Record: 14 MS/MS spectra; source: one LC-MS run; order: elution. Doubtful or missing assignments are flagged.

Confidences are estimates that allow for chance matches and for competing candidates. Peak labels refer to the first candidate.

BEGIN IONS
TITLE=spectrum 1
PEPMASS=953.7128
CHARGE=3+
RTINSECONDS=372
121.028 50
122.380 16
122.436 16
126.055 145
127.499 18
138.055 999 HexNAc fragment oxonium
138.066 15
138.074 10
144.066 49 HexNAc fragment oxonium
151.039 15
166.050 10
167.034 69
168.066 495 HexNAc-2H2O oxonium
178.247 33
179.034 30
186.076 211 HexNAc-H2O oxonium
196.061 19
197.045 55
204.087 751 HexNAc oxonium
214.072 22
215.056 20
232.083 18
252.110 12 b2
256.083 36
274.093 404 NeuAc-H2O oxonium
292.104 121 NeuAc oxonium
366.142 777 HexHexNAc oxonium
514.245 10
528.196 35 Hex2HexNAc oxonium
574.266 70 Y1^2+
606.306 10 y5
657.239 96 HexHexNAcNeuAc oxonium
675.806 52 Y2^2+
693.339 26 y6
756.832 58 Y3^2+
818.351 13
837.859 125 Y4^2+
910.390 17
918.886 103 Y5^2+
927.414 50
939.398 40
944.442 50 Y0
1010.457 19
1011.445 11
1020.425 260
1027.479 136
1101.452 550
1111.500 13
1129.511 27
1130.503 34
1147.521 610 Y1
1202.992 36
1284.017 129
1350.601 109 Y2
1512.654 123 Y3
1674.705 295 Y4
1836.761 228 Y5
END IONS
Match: HN(HexNAc4Hex5NeuAc1)STGC(cam)LR picked at isotope +1
Match confidence: 90%
Modifications: an N-glycan of composition HexNAc4Hex5NeuAc1 on N2 and carbamidomethylation on C6; Molecular formula: C109H180N20O66S; Monoisotopic mass: 2857.1064 Da; Explained intensity: 75%; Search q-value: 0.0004; Species: Homo sapiens

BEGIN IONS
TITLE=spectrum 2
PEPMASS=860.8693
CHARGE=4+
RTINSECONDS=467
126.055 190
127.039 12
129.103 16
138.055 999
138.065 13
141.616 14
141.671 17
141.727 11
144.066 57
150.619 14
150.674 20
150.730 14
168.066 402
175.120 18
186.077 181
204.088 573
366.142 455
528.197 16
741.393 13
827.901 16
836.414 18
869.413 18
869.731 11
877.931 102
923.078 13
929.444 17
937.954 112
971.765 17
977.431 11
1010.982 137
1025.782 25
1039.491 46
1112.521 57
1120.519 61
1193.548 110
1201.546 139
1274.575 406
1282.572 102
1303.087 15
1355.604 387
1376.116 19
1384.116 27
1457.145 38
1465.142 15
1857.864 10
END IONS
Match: no peptide assigned

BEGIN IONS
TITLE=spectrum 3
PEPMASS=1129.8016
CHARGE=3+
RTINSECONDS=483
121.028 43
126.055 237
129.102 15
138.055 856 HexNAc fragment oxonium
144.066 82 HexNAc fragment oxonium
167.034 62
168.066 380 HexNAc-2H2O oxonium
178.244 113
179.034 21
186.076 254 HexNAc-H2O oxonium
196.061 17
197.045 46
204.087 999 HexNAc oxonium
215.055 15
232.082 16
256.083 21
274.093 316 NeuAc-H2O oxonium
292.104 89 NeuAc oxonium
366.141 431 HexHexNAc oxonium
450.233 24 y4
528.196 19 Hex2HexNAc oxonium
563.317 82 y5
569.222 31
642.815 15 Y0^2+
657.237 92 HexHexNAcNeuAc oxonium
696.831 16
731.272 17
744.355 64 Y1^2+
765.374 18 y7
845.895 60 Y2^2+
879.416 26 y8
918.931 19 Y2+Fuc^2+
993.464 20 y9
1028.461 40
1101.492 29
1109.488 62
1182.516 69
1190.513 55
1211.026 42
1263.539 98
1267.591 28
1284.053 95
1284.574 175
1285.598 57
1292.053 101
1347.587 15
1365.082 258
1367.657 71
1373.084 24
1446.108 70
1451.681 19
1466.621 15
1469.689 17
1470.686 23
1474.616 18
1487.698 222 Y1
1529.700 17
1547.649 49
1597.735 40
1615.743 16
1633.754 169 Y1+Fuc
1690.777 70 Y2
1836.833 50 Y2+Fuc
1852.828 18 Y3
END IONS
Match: YKN(HexNAc5Hex4Fuc1NeuAc1)NSDISSTR picked at isotope +2
Match confidence: 90%
Modifications: an N-glycan of composition HexNAc5Hex4Fuc1NeuAc1 on N3; Molecular formula: C133H217N23O78; Monoisotopic mass: 3384.3721 Da; Explained intensity: 67%; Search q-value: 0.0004; Species: Homo sapiens

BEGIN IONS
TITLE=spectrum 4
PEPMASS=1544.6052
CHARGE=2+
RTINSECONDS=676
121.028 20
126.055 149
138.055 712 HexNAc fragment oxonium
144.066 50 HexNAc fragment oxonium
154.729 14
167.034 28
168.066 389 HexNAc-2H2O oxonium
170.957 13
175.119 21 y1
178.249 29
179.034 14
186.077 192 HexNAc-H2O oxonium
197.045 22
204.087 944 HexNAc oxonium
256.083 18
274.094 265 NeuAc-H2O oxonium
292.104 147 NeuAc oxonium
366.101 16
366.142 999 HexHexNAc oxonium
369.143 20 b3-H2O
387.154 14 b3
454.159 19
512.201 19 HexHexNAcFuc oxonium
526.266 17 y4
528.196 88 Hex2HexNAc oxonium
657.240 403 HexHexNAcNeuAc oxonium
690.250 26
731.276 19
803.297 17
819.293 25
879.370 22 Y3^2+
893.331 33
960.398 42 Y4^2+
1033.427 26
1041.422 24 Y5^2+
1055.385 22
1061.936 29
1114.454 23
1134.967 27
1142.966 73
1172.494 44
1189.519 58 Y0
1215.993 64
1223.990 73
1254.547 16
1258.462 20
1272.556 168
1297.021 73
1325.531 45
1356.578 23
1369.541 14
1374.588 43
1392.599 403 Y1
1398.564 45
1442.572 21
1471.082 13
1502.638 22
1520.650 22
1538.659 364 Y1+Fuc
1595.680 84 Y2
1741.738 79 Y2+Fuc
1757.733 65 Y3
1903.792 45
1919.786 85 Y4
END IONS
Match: EEQYN(HexNAc4Hex4Fuc1NeuAc1)STYR picked at isotope +1
Match confidence: 90%
Modifications: an N-glycan of composition HexNAc4Hex4Fuc1NeuAc1 on N5; Molecular formula: C123H191N19O72; Monoisotopic mass: 3086.1868 Da; Explained intensity: 80%; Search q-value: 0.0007

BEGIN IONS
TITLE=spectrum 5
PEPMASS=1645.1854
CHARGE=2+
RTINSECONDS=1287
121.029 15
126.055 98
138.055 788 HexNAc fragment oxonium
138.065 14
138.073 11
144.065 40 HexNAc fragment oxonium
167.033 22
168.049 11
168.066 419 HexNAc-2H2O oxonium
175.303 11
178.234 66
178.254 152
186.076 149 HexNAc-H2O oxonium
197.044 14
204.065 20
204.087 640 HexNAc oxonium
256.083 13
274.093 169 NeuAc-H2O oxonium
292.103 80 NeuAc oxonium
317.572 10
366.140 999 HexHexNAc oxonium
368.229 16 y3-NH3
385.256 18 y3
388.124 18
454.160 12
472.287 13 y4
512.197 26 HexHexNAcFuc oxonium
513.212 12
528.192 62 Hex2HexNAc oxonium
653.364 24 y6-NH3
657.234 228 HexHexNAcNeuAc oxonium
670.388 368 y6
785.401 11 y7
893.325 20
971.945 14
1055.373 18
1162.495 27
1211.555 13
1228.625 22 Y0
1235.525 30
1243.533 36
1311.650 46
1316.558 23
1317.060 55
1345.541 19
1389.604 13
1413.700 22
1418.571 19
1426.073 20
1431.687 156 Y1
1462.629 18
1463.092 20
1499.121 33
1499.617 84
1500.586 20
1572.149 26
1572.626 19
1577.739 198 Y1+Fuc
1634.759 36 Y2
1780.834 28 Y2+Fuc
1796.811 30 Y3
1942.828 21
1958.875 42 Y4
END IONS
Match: EN(HexNAc4Hex5Fuc1NeuAc1)ISDPTSPLR picked at isotope +1
Match confidence: 90%
Modifications: an N-glycan of composition HexNAc4Hex5Fuc1NeuAc1 on N2; Molecular formula: C130H214N20O77; Monoisotopic mass: 3287.3445 Da; Explained intensity: 80%; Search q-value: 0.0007; Species: Homo sapiens

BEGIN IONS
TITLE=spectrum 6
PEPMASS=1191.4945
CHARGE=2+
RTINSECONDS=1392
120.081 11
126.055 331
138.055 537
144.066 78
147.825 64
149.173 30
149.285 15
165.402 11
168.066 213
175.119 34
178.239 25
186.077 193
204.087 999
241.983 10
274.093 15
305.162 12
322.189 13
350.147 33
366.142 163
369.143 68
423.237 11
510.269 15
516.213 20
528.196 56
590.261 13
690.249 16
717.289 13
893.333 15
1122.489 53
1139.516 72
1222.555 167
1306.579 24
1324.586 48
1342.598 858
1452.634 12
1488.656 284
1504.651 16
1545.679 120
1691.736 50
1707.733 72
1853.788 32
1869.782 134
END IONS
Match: not identified

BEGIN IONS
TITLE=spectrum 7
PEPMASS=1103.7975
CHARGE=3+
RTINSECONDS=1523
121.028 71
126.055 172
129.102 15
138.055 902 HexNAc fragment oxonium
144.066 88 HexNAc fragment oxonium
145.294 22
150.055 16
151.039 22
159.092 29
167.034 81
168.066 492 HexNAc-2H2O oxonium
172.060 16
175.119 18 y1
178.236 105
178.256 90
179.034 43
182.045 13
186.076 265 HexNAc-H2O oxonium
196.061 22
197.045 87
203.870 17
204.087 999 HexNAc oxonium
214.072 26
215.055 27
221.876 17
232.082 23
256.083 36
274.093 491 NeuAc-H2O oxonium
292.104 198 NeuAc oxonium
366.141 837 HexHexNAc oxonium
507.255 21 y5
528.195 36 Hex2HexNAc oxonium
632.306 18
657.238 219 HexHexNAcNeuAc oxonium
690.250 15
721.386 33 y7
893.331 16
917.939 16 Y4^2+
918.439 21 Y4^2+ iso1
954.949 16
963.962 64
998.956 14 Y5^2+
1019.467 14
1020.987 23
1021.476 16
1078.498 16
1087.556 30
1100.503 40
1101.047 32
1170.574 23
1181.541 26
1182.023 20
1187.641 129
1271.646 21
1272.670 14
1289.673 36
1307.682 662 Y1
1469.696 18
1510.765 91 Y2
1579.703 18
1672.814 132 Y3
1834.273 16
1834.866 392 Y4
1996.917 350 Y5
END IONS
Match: GLN(HexNAc4Hex5NeuAc2)VTLSSTGR
Match confidence: 90%
Modifications: an N-glycan of composition HexNAc4Hex5NeuAc2 on N3; Molecular formula: C129H217N21O78; Monoisotopic mass: 3308.3659 Da; Explained intensity: 80%; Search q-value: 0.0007

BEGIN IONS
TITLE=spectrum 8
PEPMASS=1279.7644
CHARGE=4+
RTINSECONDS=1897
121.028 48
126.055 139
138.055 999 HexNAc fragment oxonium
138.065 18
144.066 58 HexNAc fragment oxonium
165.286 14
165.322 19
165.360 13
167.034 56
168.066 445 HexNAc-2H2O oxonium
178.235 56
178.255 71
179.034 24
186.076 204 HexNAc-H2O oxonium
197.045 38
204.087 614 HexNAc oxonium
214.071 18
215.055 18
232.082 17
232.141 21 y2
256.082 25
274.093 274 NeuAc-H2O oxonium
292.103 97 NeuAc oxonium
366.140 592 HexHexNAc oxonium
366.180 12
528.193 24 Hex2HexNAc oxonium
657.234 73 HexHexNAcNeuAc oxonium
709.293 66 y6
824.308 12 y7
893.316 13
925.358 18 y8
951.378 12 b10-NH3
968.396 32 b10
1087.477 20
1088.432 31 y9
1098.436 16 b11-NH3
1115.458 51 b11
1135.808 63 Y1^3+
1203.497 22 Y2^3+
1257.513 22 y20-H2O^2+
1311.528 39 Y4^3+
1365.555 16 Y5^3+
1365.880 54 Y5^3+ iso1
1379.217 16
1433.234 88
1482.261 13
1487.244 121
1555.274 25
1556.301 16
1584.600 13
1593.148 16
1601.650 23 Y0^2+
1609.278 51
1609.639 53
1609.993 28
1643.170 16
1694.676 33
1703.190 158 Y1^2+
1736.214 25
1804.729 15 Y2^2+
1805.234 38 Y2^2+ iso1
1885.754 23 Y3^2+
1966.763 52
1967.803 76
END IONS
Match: GGNSNGALC(cam)HFPFLYNNHN(HexNAc4Hex5NeuAc1)YTDC(cam)TSEGR
Match confidence: 90%
Modifications: carbamidomethylation on C9, an N-glycan of composition HexNAc4Hex5NeuAc1 on N19 and carbamidomethylation on C23; Molecular formula: C208H311N47O99S2; Monoisotopic mass: 5115.0188 Da; Explained intensity: 77%; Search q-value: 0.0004; Species: Homo sapiens

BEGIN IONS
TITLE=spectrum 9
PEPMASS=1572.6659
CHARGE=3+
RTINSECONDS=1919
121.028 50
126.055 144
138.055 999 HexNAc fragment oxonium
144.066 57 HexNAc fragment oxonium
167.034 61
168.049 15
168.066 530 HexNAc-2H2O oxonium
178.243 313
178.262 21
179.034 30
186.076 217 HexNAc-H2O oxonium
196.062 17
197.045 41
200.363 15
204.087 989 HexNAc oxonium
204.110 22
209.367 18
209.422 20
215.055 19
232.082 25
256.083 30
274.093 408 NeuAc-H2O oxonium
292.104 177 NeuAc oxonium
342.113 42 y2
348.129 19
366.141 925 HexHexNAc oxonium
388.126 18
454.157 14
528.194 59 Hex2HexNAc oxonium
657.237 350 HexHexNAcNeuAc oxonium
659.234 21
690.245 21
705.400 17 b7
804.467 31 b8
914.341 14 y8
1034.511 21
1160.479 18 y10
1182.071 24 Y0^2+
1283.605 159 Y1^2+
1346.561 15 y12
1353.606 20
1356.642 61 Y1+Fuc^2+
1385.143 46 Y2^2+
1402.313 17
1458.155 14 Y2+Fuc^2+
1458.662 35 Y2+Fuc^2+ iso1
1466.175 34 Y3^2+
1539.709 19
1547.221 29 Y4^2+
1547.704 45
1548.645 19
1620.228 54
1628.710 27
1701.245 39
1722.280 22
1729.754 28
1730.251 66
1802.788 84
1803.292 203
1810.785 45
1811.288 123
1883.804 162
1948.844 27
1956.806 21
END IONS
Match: LAGKPTHVN(HexNAc4Hex5Fuc1NeuAc2)VSVVM(ox)AEVDGTC(cam)Y picked at isotope +2
Match confidence: 90%
Modifications: an N-glycan of composition HexNAc4Hex5Fuc1NeuAc2 on N9, oxidation on M14 and carbamidomethylation on C21; Molecular formula: C191H309N33O99S2; Monoisotopic mass: 4712.9601 Da; Explained intensity: 73%; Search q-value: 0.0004; Species: Homo sapiens

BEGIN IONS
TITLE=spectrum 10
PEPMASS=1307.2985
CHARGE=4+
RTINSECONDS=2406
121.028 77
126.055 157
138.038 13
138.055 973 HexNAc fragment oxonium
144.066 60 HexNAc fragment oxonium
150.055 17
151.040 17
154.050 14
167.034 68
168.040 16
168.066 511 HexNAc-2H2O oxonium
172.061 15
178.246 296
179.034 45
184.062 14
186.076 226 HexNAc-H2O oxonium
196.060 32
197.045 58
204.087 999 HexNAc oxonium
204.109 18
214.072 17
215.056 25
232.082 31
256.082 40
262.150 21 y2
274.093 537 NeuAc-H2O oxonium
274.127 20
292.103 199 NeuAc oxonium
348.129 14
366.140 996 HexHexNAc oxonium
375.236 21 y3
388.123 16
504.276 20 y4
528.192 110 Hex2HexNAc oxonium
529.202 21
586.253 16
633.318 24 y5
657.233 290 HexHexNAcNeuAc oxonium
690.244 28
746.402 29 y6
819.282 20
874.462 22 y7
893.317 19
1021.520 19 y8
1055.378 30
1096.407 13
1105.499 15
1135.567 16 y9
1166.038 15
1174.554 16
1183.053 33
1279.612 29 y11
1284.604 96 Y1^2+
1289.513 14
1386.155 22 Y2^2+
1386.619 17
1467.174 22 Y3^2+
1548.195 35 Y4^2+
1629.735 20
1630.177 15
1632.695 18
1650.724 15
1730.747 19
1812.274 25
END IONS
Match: AALAAFNAQNN(HexNAc5Hex6NeuAc3)GSNFQLEEISR
Match confidence: 90%
Modifications: an N-glycan of composition HexNAc5Hex6NeuAc3 on N11; Molecular formula: C210H333N39O114; Monoisotopic mass: 5225.1459 Da; Explained intensity: 79%; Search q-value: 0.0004; Species: Homo sapiens

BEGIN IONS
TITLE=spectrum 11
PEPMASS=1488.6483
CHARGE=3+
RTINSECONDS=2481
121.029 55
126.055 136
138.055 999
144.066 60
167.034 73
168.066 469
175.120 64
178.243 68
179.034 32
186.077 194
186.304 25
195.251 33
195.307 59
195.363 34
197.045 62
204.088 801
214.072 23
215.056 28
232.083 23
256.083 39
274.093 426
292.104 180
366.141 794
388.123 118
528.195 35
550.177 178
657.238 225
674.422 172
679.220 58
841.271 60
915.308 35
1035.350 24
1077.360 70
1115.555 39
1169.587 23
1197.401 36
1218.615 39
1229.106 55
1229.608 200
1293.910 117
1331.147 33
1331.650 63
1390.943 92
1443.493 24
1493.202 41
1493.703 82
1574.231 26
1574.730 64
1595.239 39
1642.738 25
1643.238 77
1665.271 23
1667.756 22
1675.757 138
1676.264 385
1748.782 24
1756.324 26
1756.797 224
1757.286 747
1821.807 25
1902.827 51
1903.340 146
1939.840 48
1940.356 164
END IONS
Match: unidentified

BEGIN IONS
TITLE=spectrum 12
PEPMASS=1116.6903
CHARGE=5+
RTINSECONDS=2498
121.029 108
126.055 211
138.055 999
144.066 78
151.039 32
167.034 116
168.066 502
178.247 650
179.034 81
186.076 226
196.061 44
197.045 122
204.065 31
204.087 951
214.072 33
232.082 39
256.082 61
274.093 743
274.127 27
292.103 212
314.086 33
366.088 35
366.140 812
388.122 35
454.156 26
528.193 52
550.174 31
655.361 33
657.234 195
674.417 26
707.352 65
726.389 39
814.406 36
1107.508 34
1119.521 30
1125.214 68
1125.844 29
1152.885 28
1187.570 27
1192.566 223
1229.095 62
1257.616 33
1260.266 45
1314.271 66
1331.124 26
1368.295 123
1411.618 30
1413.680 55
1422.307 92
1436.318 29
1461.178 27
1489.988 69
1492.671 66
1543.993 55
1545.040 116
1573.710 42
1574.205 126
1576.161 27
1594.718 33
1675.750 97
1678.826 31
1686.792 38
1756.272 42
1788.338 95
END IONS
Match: no peptide assigned

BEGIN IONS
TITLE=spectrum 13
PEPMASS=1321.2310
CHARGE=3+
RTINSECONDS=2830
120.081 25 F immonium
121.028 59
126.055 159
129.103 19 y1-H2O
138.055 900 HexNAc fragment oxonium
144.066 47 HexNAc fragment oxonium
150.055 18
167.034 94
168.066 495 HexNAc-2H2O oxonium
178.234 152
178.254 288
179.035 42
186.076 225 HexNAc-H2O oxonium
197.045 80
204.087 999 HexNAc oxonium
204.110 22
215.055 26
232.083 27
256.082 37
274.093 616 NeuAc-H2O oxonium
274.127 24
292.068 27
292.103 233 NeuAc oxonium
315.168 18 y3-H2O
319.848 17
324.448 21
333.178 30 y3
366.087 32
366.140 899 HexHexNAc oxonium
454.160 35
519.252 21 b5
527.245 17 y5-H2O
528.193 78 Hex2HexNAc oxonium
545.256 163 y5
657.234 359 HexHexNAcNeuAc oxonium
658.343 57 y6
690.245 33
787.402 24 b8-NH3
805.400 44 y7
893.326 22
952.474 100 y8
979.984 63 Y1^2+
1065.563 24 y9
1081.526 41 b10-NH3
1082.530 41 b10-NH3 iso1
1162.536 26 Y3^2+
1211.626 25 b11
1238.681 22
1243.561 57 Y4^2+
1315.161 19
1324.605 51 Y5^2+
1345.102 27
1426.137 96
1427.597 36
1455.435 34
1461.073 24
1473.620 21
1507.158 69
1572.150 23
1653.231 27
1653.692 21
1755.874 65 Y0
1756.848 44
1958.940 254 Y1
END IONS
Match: YLGN(HexNAc4Hex5NeuAc2)ATAIFFLPDEGK picked at isotope +1
Match confidence: 90%
Modifications: an N-glycan of composition HexNAc4Hex5NeuAc2 on N4; Molecular formula: C167H258N24O85; Monoisotopic mass: 3959.6604 Da; Explained intensity: 78%; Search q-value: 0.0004; Species: Homo sapiens

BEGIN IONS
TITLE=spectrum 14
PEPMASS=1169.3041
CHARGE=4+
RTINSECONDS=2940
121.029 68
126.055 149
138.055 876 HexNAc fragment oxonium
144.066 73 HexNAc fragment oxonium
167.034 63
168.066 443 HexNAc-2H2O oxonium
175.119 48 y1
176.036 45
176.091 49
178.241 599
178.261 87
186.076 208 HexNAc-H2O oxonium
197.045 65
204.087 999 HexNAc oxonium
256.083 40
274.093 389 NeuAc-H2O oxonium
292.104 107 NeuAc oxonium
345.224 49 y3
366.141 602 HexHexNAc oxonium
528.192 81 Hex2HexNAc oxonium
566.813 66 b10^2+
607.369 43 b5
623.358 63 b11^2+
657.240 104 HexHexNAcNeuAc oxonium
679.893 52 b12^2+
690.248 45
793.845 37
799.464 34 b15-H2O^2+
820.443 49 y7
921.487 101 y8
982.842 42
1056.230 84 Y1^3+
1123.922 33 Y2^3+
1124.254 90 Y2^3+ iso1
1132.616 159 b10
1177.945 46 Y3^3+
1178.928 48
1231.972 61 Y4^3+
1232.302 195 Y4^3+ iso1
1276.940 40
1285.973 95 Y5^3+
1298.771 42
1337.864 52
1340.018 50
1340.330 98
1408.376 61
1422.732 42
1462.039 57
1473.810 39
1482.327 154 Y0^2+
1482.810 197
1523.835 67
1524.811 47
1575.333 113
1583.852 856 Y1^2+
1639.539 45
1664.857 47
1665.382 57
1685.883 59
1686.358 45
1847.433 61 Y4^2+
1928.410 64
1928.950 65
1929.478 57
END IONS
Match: LSLHRPALEDLLLGSEAN(HexNAc3Hex5NeuAc1)LTC(cam)TLTGLR
Match confidence: 90%
Modifications: an N-glycan of composition HexNAc3Hex5NeuAc1 on N18 and carbamidomethylation on C21; Molecular formula: C193H325N41O89S; Monoisotopic mass: 4673.1886 Da; Explained intensity: 70%; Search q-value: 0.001

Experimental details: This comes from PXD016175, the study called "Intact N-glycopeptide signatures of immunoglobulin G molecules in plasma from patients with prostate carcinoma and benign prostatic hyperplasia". Source species: Homo sapiens. Conditions of this sample: material: blood plasma, purified IgG; clinical group: benign prostatic hyperplasia; extract: HILIC N-glycopeptide enrichment. Proteolysis: trypsin. MS/MS on Orbitrap Fusion Lumos, fragmentation by HCD.